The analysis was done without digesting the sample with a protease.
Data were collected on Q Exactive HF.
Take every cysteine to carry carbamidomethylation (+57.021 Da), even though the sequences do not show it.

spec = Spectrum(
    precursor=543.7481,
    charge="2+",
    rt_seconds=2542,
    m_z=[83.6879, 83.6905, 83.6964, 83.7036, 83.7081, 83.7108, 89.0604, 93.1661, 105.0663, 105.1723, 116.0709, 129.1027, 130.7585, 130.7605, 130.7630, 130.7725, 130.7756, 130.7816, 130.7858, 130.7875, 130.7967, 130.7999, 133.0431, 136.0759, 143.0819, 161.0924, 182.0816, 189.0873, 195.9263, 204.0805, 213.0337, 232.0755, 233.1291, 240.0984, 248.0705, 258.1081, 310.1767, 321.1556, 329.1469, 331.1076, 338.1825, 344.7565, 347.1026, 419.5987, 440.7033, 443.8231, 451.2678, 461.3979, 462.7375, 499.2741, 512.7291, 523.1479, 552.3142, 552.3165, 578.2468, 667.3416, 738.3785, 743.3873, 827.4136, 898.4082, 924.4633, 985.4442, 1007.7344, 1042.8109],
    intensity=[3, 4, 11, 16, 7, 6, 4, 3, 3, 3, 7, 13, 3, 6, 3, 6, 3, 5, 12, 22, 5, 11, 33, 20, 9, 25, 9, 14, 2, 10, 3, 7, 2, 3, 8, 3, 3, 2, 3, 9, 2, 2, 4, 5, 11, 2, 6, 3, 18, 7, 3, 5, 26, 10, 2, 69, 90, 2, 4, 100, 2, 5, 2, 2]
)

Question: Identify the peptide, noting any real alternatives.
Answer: TSCADTLRY (prob. 0.99)

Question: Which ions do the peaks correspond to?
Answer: y(1) 182.0816, y(2) 338.1825, y(3) 451.2678, y(4) 552.3142, y(5) 667.3416, y(6) 738.3785, y(7) 898.4082, y(8) 985.4442, b(2) 189.0873, y(2)-NH3 321.1556, y(7)-H2O++ 440.7033, b(3)-H2O 331.1076, a(2) 161.0924, int. CA-CO 204.0805, int. CA 232.0755, int. SC 248.0705, int. CAD 347.1026, immonium C(cam) 133.0431, immonium Y 136.0759

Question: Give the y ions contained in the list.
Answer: y1, y2, y3, y4, y5, y6, y7 and y8.

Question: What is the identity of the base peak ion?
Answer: The annotation at m/z 898.4082 is y(7), which stands for the last 7 residues (CADTLRY), charge 1+.